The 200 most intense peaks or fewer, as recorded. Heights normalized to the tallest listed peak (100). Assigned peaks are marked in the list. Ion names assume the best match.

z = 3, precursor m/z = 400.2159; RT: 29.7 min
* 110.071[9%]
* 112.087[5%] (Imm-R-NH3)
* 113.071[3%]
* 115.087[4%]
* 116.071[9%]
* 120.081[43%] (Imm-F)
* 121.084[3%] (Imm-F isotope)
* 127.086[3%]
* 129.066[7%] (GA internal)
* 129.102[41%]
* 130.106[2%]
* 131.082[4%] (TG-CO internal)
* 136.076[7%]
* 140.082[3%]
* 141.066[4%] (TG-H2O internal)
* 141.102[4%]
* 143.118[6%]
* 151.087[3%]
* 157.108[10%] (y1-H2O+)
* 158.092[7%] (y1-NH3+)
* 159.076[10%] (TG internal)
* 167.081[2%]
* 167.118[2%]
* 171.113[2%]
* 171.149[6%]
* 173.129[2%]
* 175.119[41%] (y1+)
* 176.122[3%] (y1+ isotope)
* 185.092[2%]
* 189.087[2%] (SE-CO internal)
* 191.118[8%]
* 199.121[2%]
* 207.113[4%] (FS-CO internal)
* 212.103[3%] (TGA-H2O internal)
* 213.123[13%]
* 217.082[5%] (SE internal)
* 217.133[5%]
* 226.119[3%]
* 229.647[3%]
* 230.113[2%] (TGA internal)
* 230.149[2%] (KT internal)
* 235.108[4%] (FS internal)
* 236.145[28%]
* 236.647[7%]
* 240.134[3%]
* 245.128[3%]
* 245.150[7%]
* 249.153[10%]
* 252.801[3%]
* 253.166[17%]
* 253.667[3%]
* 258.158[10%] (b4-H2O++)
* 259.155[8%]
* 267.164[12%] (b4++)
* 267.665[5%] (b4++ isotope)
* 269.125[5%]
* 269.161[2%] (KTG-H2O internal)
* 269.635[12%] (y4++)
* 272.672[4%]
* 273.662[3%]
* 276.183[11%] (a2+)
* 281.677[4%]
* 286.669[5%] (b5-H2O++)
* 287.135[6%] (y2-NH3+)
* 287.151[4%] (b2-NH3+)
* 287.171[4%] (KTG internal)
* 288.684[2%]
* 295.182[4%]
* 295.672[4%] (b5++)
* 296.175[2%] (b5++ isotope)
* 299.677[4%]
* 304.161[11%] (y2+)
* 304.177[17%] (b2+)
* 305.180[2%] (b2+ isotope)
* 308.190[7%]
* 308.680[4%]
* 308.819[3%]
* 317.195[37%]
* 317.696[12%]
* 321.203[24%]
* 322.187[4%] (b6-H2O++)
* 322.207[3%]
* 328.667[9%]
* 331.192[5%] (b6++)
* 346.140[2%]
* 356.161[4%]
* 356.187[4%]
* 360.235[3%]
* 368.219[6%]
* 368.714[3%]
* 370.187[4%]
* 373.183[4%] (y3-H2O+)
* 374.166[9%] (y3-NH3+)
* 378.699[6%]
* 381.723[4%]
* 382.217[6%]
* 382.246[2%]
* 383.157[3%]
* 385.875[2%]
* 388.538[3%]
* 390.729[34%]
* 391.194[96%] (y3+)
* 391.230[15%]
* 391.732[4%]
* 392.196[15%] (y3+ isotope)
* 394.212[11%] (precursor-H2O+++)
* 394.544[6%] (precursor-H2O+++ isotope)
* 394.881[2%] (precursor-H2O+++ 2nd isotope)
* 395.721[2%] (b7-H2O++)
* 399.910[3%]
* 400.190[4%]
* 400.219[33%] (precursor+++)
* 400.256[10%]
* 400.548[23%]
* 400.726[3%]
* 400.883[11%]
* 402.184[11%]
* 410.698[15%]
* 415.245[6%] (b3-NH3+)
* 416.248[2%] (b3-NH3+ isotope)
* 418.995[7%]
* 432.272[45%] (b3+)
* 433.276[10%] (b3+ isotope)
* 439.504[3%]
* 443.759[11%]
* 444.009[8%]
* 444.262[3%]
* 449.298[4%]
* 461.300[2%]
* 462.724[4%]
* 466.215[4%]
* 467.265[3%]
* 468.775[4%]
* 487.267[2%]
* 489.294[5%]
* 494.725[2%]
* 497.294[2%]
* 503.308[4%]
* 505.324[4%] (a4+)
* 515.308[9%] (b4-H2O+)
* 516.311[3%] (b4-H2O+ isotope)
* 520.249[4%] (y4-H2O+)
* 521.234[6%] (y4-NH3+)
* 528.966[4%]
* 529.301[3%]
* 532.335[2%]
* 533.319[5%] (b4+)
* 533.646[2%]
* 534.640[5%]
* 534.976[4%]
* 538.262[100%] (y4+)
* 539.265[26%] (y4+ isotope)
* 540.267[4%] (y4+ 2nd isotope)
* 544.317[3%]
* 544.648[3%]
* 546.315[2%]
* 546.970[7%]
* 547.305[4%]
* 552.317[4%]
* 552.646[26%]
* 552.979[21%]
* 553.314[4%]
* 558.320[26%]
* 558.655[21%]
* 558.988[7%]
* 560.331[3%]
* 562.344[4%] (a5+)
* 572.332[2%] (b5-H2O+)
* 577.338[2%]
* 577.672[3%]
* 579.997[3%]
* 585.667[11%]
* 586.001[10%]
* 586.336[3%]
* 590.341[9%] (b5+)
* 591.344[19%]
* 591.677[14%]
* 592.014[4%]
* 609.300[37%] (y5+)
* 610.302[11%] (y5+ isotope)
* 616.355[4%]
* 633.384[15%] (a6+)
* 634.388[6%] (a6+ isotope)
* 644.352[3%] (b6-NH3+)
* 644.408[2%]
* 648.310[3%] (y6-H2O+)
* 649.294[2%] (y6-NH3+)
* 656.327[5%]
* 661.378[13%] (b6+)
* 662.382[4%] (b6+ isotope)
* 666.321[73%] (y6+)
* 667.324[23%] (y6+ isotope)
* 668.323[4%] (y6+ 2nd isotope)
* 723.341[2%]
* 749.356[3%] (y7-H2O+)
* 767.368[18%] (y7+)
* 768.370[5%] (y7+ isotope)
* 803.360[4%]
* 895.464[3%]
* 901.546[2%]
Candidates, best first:
* RFKTGAFSER | very high
Modifications: none | Formula: C53H83N17O15 | Theoretical neutral mass: 1197.6255 Da | Matched intensity: 52% | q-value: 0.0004 | Protein's organism: Homo sapiens | Neutral mass: 1197.626 Da | Order taken from the database: R1-F2

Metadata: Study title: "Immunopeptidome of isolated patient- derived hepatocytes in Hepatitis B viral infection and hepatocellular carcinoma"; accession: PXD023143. Source species: Homo sapiens. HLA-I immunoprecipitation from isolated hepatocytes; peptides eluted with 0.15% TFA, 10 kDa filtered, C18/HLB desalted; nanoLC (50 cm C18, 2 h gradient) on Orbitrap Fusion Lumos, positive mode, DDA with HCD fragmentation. Experimental condition: extract: HLA-I bound peptides (immunoprecipitation). The peptides went into the measurement without being digested by a protease. Fragmentation was carried out by HCD, with Orbitrap Fusion Lumos as the instrument.